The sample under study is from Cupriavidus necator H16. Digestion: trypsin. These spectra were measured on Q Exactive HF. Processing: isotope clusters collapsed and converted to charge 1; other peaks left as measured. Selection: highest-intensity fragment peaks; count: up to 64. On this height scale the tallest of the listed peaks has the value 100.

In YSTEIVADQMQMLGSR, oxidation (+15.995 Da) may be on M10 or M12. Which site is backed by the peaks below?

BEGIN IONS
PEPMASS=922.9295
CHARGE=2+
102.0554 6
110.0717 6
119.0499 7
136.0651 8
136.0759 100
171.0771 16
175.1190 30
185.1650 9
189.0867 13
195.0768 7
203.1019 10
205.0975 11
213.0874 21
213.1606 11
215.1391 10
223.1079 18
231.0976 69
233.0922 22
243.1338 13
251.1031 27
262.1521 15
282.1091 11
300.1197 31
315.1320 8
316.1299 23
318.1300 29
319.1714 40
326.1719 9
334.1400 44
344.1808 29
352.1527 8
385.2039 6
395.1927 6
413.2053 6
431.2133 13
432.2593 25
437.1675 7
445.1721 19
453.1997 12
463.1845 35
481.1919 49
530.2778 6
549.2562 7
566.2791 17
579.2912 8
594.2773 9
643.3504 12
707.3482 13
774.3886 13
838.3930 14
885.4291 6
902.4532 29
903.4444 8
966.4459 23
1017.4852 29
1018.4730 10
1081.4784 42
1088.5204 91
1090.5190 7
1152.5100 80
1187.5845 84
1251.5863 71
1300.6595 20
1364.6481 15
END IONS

The fragment evidence, y5 at 579.2912 and y6 at 707.3482, agrees with M12 but not with M10. M12 carries the modification: YSTEIVADQMQM[+15.9949]LGSR.

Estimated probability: 99%
Assigned peaks:
- 136.0759: imm Y
- 1088.5204: y10-CH4SO
- 1187.5845: y11-CH4SO
- 1152.5100: y10
- 1251.5863: y11
- 231.0976: int TE
- 481.1919: b4
- 334.1400: b3-H2O
- 1081.4784: y9
- 319.1714: y3
- 463.1845: b4-H2O
- 300.1197: int STE-H2O
- 175.1190: y1
- 1017.4852: y9-CH4SO
- 344.1808: int TEI
- 902.4532: y8-CH4SO
- 318.1300: int STE
- 251.1031: b2
- 432.2593: y4
- 966.4459: y8
- 233.0922: b2-H2O
- 213.0874: int TE-H2O
- 1300.6595: y12-CH4SO
- 223.1079: a2
- 566.2791: a5
- 171.0771: int ST-H2O
- 262.1521: y2
- 1364.6481: y12
- 838.3930: y7
- 431.2133: int STEI
- 774.3886: y7-CH4SO
- 189.0867: int ST
- 243.1338: int EI
- 707.3482: y6
- 453.1997: a4
- 643.3504: y6-CH4SO
- 213.1606: int IV
- 215.1391: int EI-CO
- 203.1019: int TE-CO
- 185.1650: int IV-CO
- 594.2773: b5
- 326.1719: int TEI-H2O
- 352.1527: b3
- 579.2912: y5
- 315.1320: int ADQ
- 102.0554: imm E